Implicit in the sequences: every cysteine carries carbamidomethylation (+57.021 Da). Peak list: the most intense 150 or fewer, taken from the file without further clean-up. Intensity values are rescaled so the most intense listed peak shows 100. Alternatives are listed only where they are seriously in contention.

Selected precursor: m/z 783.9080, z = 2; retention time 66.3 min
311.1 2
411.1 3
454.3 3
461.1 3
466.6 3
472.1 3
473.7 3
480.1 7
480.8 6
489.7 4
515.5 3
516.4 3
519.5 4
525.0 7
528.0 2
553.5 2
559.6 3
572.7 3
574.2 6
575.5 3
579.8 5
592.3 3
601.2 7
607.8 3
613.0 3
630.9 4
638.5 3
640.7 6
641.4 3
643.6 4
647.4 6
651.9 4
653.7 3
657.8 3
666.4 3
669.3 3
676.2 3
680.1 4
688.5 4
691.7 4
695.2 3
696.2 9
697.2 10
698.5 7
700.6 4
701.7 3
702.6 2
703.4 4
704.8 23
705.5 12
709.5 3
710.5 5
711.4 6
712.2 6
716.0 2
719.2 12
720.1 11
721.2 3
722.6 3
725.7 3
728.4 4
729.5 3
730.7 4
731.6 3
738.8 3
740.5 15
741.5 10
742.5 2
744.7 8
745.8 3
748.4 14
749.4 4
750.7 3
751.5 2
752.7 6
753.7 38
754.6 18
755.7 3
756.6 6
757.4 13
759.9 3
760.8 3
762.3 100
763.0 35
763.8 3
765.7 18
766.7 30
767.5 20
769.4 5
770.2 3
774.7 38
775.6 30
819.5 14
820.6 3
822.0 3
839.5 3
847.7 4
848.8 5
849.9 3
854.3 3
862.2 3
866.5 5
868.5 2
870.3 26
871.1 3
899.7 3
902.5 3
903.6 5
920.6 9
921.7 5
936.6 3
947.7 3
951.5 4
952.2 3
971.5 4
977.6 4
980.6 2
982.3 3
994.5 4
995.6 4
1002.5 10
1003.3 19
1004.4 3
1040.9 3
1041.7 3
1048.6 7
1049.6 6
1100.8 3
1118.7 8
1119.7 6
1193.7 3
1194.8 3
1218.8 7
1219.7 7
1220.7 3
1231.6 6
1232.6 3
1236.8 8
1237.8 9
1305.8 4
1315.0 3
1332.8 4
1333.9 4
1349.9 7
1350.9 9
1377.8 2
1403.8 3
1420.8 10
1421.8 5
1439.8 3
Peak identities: 647.4 y7 | 748.4 y8 | 994.5 y10 | 697.2 y13++ | 819.5 b6 | 920.6 b7 | 1048.6 b9 | 1236.8 b11 | 1420.8 b13 | 703.4 b5-NH3 | 902.5 b7-H2O | 774.7 p-H2O++ | 749.4 y8 iso1 | 820.6 b6 iso1 | 921.7 b7 iso1 | 1049.6 b9 iso1 | 1421.8 b13 iso1
Best hit: [Carbamyl]-MNQRFVTGASTIAK (moderate, 75%)

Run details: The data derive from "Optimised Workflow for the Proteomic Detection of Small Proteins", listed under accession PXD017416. The origin of the sample is Bacillus subtilis subsp. subtilis str. 168. Conditions of this sample: strain: 168 trp+; material: cells; extract: Lys-C digest; method: LTQ Orbitrap Elite, CID. Fragmentation: CID. Fragment tolerance: 0.5 m/z.